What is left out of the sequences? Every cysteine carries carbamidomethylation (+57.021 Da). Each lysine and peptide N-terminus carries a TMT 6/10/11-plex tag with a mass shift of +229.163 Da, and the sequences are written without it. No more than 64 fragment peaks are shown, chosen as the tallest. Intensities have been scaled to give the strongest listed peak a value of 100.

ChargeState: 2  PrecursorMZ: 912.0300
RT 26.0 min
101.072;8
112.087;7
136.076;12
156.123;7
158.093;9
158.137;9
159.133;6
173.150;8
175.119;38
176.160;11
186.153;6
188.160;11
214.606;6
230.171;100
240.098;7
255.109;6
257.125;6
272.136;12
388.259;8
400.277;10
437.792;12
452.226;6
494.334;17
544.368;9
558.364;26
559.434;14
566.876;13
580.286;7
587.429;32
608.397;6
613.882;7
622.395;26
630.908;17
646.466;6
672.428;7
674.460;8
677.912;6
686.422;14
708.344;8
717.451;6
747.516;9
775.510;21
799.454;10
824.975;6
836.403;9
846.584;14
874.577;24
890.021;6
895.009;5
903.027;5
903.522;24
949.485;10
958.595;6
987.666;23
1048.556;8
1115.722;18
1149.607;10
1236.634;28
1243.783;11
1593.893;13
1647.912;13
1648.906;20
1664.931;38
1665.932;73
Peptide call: KSTVLQQQYNR, 0.90
Chemical formula: C74[13C]8H137N21[15N]2O23 | Calculated monoisotopic mass: 1822.0467 Da | Backbone bonds with an ion: 9 of 10 | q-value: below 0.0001 | Protein: Talin-1 (Tln1, P26039) | Position in protein: 428-438 | Taxon: Mus musculus | Neutral mass: 1822.045 Da | Residues the ladder does not order: Y9-N10
Annotation: 101.072 imm(Q), 112.087 imm(R-NH3), 136.076 imm(Y), 158.093 y1-NH3, 175.119 y1, 230.171 cleaved tag, 257.125 QQ internal, 272.136 y2-NH3, 452.226 y3, 494.334 b5 2+, 558.364 b6 2+, 559.434 a1, 580.286 y4, 587.429 b1, 613.882 b7-NH3 2+, 622.395 b7 2+, 646.466 a2, 674.460 b2, 677.912 b8-NH3 2+, 686.422 b8 2+, 708.344 y5, 747.516 a3, 775.510 b3, 824.975 b10 2+, 836.403 y6, 846.584 a4, 874.577 b4, 903.027 parent-H2O 2+, 903.522 parent-NH3 2+, 949.485 y7, 987.666 b5, 1048.556 y8, 1115.722 b6, 1149.607 y9, 1236.634 y10, 1243.783 b7

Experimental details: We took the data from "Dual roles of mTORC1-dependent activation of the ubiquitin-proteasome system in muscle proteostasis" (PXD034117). Sample species: Mus musculus. Recorded for this sample: material: skeletal muscle. Digested with trypsin. MS used: Q Exactive HF.